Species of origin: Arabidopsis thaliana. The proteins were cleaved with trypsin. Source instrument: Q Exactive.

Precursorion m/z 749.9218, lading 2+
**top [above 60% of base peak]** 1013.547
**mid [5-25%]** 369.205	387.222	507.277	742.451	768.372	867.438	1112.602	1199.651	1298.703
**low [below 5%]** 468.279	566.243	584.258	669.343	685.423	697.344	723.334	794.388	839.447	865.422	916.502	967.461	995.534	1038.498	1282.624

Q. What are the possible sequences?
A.
  TVVSVPC(+71.04)GPSALAVK (fairly confident, 90%)

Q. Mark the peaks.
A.
y7	685.423
y8	742.451
y9	916.502
y10	1013.547
y10^2	507.277
y11	1112.602
y12	1199.651
y13	1298.703
b4	387.222
y10-18	995.534
b5-18	468.279